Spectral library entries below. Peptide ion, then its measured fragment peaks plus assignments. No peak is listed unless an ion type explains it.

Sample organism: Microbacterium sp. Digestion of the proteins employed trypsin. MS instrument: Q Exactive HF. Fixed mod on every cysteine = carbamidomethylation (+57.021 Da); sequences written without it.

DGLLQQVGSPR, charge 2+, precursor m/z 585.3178
86.097 100 Imm-L/I
173.056 7 b(2)
175.119 6 y(1)
242.149 11 int LQ
257.124 5 int QQ
258.145 20 a(3)
272.172 21 y(2)
286.139 72 b(3)
359.203 8 y(3)
370.208 4 int LQQ
399.223 5 b(4)
416.224 56 y(4)
515.295 34 y(5)
643.350 67 y(6)
754.386 18 y(7)-17
771.410 71 y(7)
884.493 41 y(8)
Assignment confidence: almost certain

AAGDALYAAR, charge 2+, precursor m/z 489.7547
86.097 8 Imm-L/I
115.087 100 a(2)
129.066 7 int AG
143.082 70 b(2)
175.119 27 y(1)
244.093 24 int AGD
315.130 24 b(4)
317.192 11 y(3)
480.256 66 y(4)
593.338 35 y(5)
664.379 50 y(6)
779.405 10 y(7)
836.428 50 y(8)
Assignment confidence: almost certain